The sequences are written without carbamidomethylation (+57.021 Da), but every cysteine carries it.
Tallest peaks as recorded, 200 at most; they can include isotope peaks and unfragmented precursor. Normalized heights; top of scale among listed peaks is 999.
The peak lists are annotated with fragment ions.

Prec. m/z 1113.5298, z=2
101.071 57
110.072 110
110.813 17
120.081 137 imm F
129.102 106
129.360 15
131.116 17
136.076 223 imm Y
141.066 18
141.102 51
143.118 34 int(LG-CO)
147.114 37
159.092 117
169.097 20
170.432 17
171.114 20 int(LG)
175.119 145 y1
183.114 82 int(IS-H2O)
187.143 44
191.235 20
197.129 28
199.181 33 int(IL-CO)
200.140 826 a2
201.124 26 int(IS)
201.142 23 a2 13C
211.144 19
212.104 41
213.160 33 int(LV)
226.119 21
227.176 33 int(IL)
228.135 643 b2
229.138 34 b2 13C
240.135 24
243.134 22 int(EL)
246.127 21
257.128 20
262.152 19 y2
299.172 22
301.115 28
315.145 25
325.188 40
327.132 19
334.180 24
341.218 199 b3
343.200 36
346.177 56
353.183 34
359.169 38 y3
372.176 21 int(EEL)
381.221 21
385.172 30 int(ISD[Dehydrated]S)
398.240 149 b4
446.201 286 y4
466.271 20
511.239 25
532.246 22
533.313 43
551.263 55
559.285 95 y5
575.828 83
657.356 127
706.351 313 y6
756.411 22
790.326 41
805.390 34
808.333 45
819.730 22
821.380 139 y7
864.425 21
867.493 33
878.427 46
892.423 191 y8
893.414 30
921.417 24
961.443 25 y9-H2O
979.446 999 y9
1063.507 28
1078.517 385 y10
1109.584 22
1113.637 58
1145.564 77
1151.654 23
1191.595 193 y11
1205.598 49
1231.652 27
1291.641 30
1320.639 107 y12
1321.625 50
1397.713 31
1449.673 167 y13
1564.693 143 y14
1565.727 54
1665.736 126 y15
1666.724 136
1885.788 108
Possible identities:
* NILGYTDEELVSADFISD[Dehydrated]SR	very likely, 85%
Mods: dehydration on D18 | Calculated mass: 2225.0488 Da | Precursor error: -1.7 ppm | Explained intensity: 70% | Cleavages seen: 18 of 19 | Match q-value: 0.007 | Species: Trypanosoma brucei | Residues the ladder does not order: N1-I2

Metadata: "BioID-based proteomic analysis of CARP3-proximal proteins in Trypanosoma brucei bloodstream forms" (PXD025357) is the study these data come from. The sample was taken from Trypanosoma brucei. Sample details: material: cells; time: bloodstream form. Enzyme: trypsin. Acquired on Q Exactive. Fragment m/z values are singly charged equivalents where a charge could be assigned, and as recorded otherwise.